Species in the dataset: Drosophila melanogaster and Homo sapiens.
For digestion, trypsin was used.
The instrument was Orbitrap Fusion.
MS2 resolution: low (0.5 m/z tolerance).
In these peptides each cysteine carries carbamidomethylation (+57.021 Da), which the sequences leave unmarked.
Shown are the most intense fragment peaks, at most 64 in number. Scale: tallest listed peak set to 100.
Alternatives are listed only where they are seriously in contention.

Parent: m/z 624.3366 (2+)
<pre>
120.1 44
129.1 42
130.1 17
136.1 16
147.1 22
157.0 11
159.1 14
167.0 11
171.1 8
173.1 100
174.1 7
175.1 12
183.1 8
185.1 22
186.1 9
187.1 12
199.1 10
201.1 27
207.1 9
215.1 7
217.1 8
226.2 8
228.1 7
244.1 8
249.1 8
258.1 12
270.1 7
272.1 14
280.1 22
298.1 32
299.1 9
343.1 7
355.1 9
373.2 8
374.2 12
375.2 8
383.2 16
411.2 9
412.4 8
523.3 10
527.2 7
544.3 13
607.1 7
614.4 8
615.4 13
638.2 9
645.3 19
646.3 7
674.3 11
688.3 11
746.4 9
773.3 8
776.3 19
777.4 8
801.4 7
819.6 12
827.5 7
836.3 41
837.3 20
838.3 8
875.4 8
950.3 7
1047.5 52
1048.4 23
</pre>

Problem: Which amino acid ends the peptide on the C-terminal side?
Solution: Lysine, K.

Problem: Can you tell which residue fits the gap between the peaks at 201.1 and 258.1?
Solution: The difference is 57.0, which corresponds to glycine (G), residue mass 57.0.

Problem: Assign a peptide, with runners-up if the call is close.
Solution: TVGDVMTGIVQK
Probability correct: 95%

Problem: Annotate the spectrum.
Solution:
* 129.1 = y1-18
* 147.1 = y1
* 173.1 = a2
* 183.1 = b2-18
* 201.1 = b2
* 258.1 = b3
* 355.1 = b4-18
* 373.2 = b4
* 374.2 = y3
* 527.2 = y5-17
* 544.3 = y5
* 615.4 = prec-18^2
* 645.3 = y6
* 646.3 = y6 13C
* 776.3 = y7
* 777.4 = y7 13C
* 875.4 = y8
* 1047.5 = y10
* 1048.4 = y10 13C

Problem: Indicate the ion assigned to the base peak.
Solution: It is a2 at m/z 173.1: the first 2 residues (TV), charge 1+, minus CO.

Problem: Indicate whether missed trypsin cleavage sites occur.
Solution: Missed cleavages: none.

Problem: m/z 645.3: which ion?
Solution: The peak at m/z 645.3 is assigned to y6, which represents the last 6 residues (TGIVQK), charge 1+.

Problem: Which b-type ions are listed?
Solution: b2, b3 and b4.